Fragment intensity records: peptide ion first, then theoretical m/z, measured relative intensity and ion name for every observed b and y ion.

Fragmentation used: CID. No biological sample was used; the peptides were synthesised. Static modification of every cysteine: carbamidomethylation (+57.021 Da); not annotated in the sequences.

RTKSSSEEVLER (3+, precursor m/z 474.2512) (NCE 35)
175.119 <23> y1
209.126 <2> y3^2
237.145 <2> b4^2
258.156 <9> b2
258.661 <8> y4^2
280.661 <4> b5^2
304.162 <31> y2
323.182 <3> y5^2
324.177 <4> b6^2
386.251 <15> b3
387.703 <3> y6^2
388.698 <12> b7^2
417.246 <100> y3
431.219 <4> y7^2
453.220 <33> b8^2
502.754 <13> b9^2
516.314 <75> y4
518.251 <5> y9^2
559.296 <8> b10^2
560.315 <11> b5
582.299 <3> y10^2
623.817 <13> b11^2
632.823 <6> y11^2
645.357 <74> y5
647.347 <10> b6
774.399 <22> y6
776.390 <10> b7
861.431 <8> y7
905.432 <6> b8
948.463 <2> y8
1004.501 <1> b9
1035.495 <2> y9

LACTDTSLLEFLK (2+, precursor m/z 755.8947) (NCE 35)
260.197 <3> y2
345.159 <9> b3
407.265 <14> y3
446.207 <2> b4
536.308 <22> y4
561.234 <7> b5
649.392 <17> y5
662.281 <5> b6
663.834 <100> y11^2
699.353 <5> y12^2
762.476 <8> y6
849.508 <20> y7
862.398 <5> b8
950.556 <24> y8
975.482 <9> b9
1065.583 <29> y9
1104.524 <8> b10
1166.630 <35> y10
1251.593 <4> b11
1326.661 <11> y11
1364.677 <5> b12
1397.698 <1> y12

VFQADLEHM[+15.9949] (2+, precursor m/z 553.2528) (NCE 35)
166.053 <1> y1
247.144 <41> b2
303.112 <17> y2
330.637 <2> y5^2
375.203 <49> b3
430.184 <72> y7^2
432.155 <29> y3
446.240 <26> b4
470.730 <1> b8^2
503.719 <32> y8^2
545.239 <55> y4
561.267 <4> b5
660.266 <43> y5
674.351 <14> b6
731.303 <95> y6
803.393 <14> b7
859.361 <100> y7
940.452 <9> b8
1006.430 <2> y8

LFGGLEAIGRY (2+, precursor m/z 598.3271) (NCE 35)
261.160 <15> b2
318.181 <3> b3
338.182 <6> y2
354.687 <2> y6^2
375.203 <6> b4
395.204 <60> y3
411.229 <1> y7^2
439.740 <2> y8^2
468.251 <7> y9^2
488.287 <20> b5
508.288 <100> y4
541.785 <28> y10^2
579.325 <38> y5
617.329 <13> b6
688.366 <21> b7
708.367 <50> y6
801.451 <33> b8
821.452 <9> y7
858.472 <5> b9
878.473 <10> y8
935.495 <89> y9
1014.573 <6> b10
1082.563 <4> y10

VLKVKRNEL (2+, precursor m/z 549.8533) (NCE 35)
213.160 <2> b2
341.255 <10> b3
362.763 <2> b6^2
375.187 <2> y3
379.730 <3> y6^2
419.785 <12> b7^2
440.323 <28> b4
443.777 <100> y7^2
484.306 <63> b8^2
500.319 <33> y8^2
531.289 <47> y4
659.383 <52> y5
724.519 <3> b6
758.452 <53> y6
838.562 <4> b7
886.547 <21> y7

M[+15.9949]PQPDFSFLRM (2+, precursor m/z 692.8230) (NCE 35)
245.095 <9> b2
306.159 <8> y2
373.154 <22> b3
400.710 <8> y6^2
419.243 <9> y3
506.750 <7> y8^2
566.312 <13> y4
570.779 <9> y9^2
585.234 <8> b5
618.298 <15> b10^2
619.305 <10> y10^2
653.344 <26> y5
732.302 <1> b6
800.412 <17> y6
819.334 <2> b7
915.439 <4> y7
1012.492 <100> y8
1079.487 <2> b9
1140.551 <9> y9
1237.603 <2> y10

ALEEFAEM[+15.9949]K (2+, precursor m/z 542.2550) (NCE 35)
185.128 <24> b2
294.148 <8> y2
314.171 <11> b3
321.152 <1> y5^2
385.673 <2> y6^2
423.191 <26> y3
443.214 <23> b4
450.194 <26> y7^2
494.228 <33> y4
506.736 <13> y8^2
590.282 <14> b5
641.296 <42> y5
661.319 <16> b6
770.339 <38> y6
790.362 <8> b7
899.382 <100> y7
937.397 <11> b8

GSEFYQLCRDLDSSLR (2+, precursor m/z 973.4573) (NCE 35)
375.235 <3> y3
462.267 <73> y4
577.294 <4> y5
584.235 <2> b5
617.814 <2> y10^2
628.772 <2> b10^2
681.843 <2> y11^2
690.378 <25> y6
712.294 <2> b6
742.827 <3> b12^2
763.375 <3> y12^2
786.343 <4> b13^2
805.405 <9> y7
825.378 <5> b7
829.859 <4> b14^2
836.909 <31> y13^2
886.401 <4> b15^2
901.431 <9> y14^2
961.506 <14> y8
985.408 <2> b8
1121.537 <3> y9
1141.510 <7> b9
1234.621 <4> y10
1256.536 <34> b10
1369.620 <5> b11
1484.647 <100> b12
1571.679 <2> b13
1658.712 <2> b14
1771.796 <7> b15